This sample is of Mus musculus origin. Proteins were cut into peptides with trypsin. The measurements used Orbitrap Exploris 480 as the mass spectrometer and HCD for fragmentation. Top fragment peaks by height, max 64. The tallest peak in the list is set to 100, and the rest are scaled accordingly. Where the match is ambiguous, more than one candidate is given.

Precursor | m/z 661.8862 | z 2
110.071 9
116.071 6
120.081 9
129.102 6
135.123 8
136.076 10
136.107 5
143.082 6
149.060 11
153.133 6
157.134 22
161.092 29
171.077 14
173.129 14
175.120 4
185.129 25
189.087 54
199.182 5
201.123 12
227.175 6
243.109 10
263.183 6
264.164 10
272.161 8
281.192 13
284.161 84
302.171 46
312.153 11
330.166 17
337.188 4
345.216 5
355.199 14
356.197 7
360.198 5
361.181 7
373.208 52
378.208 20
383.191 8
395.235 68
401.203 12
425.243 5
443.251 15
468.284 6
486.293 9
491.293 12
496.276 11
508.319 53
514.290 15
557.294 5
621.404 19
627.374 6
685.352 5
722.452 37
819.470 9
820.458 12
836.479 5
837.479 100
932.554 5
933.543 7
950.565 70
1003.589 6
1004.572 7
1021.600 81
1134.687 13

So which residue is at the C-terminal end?
Lysine, K.

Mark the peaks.
153.133 y1, 281.192 y2, 395.235 y3, 508.319 y4, 621.404 y5, 722.452 y6, 837.479 y7, 950.565 y8, 1021.600 y9, 1134.687 y10, 189.087 b2, 302.171 b3, 373.208 b4, 486.293 b5, 135.123 y1-H2O, 136.107 y1-NH3, 263.183 y2-H2O, 264.164 y2-NH3, 378.208 y3-NH3, 491.293 y4-NH3, 819.470 y7-H2O, 820.458 y7-NH3, 932.554 y8-H2O, 933.543 y8-NH3, 1003.589 y9-H2O, 1004.572 y9-NH3, 171.077 b2-H2O, 284.161 b3-H2O, 355.199 b4-H2O, 468.284 b5-H2O, 161.092 a2, 345.216 a4, 157.134 int IA-CO, 173.129 int SI-CO, 185.129 int IA, 199.182 int II-CO, 201.123 int SI, 227.175 int II, 243.109 int NQ, 272.161 int SIA, 312.153 int IDT-H2O, 330.166 int IDT, 401.203 int AIDT, 443.251 int IDTI

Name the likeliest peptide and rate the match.
TSIAIDTIINQK(+6)
Confidence: 99%

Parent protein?
ATP synthase F(1) complex subunit alpha, mitochondrial (Atp5f1a, Q03265), residues 219 to 230.

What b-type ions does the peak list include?
b2, b3, b4 and b5.

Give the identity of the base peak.
The ion observed at m/z 837.479 is y7. It represents the last 7 residues (DTIINQK), charge 1+.